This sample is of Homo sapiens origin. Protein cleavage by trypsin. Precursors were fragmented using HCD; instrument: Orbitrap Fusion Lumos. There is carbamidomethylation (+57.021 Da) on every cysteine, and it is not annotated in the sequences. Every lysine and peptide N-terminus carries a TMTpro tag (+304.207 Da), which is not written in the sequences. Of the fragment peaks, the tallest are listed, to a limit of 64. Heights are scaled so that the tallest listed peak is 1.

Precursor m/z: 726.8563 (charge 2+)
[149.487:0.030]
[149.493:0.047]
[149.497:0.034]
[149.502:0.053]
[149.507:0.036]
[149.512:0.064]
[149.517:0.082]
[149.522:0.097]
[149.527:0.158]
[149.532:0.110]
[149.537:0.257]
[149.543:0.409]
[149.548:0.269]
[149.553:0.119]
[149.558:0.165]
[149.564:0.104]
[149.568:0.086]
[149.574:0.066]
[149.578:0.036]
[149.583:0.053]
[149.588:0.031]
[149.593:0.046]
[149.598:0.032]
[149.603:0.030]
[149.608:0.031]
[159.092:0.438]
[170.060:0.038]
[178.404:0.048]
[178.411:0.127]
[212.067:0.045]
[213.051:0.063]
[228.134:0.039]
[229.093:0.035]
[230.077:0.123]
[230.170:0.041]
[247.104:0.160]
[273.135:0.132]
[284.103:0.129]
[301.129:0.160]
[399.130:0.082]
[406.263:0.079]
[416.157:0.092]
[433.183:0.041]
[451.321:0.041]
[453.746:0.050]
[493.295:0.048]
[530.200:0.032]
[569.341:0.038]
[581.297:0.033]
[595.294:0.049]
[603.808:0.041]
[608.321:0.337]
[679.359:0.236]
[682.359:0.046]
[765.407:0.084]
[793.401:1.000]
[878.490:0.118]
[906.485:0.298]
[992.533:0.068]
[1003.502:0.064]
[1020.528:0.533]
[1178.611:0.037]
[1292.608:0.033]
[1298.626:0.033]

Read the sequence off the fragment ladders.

From precursor m/z 726.8563 and charge 2+, the neutral mass comes to 1451.698 Da.

Starting from a proton (1.007), the b series reads from the N-terminus:
b1 406.263: +405.256 = T with the terminal +304.21
b2 493.295: +87.032 = S
b3 608.321: +115.026 = D
b4 679.359: +71.038 = A
b5 793.401: +114.042 = N
b6 906.485: +113.084 = L/I
b7 1020.528: +114.043 = N
Final b -> MH+ less water: 414.17 = residues not identified by this step

That gives TSDANLN<gap 414.17>; these steps do not settle the rest. Leu and Ile weigh the same, so both are written L.

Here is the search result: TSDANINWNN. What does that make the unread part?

414.17: WNN, 414.165 by calculation
The whole peptide comes to 1451.697 Da, against 1451.698 measured.

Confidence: secure, 99%
Annotated peaks:
* 159.092 = imm W
* 228.134 = int NI
* 229.093 = y2-H2O
* 230.077 = y2-NH3
* 247.104 = y2
* 273.135 = int NW-CO
* 301.129 = int NW
* 406.263 = b1
* 416.157 = y3-NH3
* 433.183 = y3
* 493.295 = b2
* 530.200 = y4-NH3
* 608.321 = b3
* 679.359 = b4
* 765.407 = a5
* 793.401 = b5
* 878.490 = a6
* 906.485 = b6
* 992.533 = a7
* 1003.502 = b7-NH3
* 1020.528 = b7